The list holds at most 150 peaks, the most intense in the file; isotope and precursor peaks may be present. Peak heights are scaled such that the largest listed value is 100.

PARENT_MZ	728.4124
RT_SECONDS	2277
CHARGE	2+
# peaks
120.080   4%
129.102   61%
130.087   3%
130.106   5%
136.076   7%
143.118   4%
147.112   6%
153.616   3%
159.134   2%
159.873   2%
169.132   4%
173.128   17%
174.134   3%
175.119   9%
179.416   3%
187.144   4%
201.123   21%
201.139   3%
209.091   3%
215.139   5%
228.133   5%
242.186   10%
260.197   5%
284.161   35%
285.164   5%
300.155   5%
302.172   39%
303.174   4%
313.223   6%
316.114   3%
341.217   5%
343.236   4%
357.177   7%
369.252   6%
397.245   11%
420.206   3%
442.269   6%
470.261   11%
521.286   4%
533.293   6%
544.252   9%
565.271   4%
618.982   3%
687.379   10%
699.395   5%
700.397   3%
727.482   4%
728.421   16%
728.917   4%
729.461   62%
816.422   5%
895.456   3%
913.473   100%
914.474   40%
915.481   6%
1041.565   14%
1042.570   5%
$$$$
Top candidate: SLTLKPEGTSPAVR
Est. probability: 99%
Modified residues: none
Calculated monoisotopic mass: 1454.8093 Da
Mass error: +0.7 ppm
Matched intensity: 56%
Neutral mass: 1454.810 Da
Residues whose order the peaks leave open: S1-L2, G8-V13
Fragment annotation:
mz,ion
173.128,a2
174.134,a2 isotope
175.119,y1
187.144,int(LT-28)
201.123,b2
215.139,int(LT)
242.186,int(LK)
284.161,b3-18
285.164,b3-18 isotope
302.172,b3
303.174,b3 isotope
343.236,int(TLK)
357.177,int(TSPA)
397.245,b4-18
521.286,y10(2+)
687.379,y7
816.422,y8
895.456,y9-18
913.473,y9
914.474,y9 isotope
915.481,y9 2nd isotope
1041.565,y10
1042.570,y10 isotope

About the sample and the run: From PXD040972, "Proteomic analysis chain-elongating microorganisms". Enzyme: trypsin. The mass spectrometer used was Q Exactive, with HCD as the fragmentation method.